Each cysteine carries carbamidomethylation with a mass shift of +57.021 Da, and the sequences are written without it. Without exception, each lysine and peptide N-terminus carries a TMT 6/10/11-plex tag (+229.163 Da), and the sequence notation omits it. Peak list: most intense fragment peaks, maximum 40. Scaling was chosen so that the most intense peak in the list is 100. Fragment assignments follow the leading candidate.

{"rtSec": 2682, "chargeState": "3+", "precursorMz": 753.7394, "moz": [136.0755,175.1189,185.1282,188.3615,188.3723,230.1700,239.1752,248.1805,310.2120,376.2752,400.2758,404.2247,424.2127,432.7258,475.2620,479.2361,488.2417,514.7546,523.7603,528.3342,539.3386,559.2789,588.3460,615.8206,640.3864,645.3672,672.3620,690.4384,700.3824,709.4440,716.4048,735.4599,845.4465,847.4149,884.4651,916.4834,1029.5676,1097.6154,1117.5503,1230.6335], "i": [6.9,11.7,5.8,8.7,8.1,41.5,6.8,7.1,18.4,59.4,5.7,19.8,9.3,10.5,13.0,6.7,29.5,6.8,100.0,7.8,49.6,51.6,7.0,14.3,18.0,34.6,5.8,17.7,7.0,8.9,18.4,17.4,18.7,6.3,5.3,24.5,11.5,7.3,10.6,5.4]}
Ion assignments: y1 at 175.1189; whole tag at 230.1700; b2 at 400.2758; y4 at 404.2247; y5 at 475.2620; b3 at 528.3342; y6 at 588.3460; y7 at 645.3672; b5 at 700.3824; y8 at 716.4048; y9 at 845.4465; b6 at 847.4149; y10 at 916.4834; y11 at 1029.5676; b9 at 1117.5503; b10 at 1230.6335
Candidate sequences:
1. AVQN(+0.98)GM(+15.99)QAALLAEAGIAGATR	0.98
Theoretical neutral mass: 2258.1892 Da
Precursor error: +3.2 ppm
Matched intensity: 34%
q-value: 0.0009
Protein match: MmgE/PrpD family protein (DQK91_02570, A0A6P1ZNL8)
Location: 211-231
Species: Oceanidesulfovibrio marinus
Precursor neutral mass: 2258.196 Da

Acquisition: The sample was taken from Oceanidesulfovibrio marinus. Experimental condition: run type: fraction series; strain: CS1; material: cells. Enzyme: trypsin. Which instrument and fragmentation? Q Exactive Plus and HCD.